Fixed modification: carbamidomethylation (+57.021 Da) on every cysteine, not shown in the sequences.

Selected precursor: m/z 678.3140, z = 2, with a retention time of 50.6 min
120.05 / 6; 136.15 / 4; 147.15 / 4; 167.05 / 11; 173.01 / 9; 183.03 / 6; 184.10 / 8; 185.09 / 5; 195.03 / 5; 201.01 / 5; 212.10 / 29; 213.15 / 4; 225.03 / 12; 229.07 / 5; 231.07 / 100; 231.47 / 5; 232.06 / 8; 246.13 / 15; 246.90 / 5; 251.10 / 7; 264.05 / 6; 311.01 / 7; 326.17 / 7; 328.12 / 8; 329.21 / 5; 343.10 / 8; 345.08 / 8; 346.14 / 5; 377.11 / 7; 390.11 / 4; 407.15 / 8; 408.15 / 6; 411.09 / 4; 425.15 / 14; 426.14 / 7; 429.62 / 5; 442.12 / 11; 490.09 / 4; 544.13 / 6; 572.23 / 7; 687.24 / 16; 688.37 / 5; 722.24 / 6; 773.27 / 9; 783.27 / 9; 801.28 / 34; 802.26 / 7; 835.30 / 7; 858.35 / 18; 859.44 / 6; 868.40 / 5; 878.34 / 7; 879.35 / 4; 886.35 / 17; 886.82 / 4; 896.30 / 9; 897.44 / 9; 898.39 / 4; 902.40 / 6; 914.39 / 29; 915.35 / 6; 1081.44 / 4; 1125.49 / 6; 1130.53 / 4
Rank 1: HSTVFDNLPNPD
Confidence: 99%
Monoisotopic mass: 1354.6153 Da | Matched intensity: 54% | Measured neutral mass: 1354.613 Da | Peptide ends: one end was not made by the enzyme | Residues whose order the peaks leave open: H1-S2, P11-D12
Assigned peaks:
- 231.07: y2
- 801.28: b7
- 914.39: b8
- 886.35: a8
- 687.24: b6
- 425.15: b4
- 225.03: b2
- 442.12: y4
- 896.30: b8-H2O
- 773.27: a7
- 783.27: b7-H2O
- 345.08: y3
- 407.15: b4-H2O
- 328.12: y3-NH3
- 326.17: b3
- 802.26: b7 isotope
- 572.23: b5
- 915.35: b8 isotope
- 120.05: immonium F
- 544.13: a5
- 1125.49: b10
- 688.37: b6 isotope

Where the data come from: Digestion: trypsin. Frag. method: HCD. Fragment m/z values are accurate only to about 0.5.